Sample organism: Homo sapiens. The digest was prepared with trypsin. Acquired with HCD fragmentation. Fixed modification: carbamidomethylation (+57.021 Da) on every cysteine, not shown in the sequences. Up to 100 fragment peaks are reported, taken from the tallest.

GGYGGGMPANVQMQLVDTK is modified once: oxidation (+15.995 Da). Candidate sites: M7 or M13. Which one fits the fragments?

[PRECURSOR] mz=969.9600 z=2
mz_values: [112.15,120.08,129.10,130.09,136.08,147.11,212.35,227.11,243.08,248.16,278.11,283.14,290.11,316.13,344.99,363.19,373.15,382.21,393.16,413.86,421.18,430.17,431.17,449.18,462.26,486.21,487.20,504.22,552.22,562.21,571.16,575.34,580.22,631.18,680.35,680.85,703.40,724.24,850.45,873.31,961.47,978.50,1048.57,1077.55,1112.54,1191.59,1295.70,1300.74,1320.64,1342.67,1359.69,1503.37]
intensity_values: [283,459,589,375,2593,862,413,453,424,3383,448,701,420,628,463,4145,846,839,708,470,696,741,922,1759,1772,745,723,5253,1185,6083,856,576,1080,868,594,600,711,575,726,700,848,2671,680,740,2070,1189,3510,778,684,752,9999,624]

Answer: M13 (GGYGGGMPANVQM(ox)QLVDTK). What is seen for y8 at 978.50, y10 at 1191.59 and y12 at 1359.69 fits M13 and does not fit M7.

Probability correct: 99%
Fragment assignments:
* 129.10 = y1-H2O
* 130.09 = y1-NH3
* 136.08 = Imm-Y
* 147.11 = y1
* 248.16 = y2
* 278.11 = b3
* 283.14 = internal-PAN
* 363.19 = y3
* 382.21 = internal-PANV
* 421.18 = a6
* 431.17 = b6-H2O
* 449.18 = b6
* 462.26 = y4
* 552.22 = a7
* 562.21 = b7-H2O
* 575.34 = y5
* 580.22 = b7
* 680.35 = y12++
* 680.85 = y12++ isotope
* 703.40 = y6
* 850.45 = y7
* 961.47 = y8-NH3
* 978.50 = y8
* 1077.55 = y9
* 1191.59 = y10
* 1295.70 = y12-CH4SO
* 1342.67 = y12-NH3
* 1359.69 = y12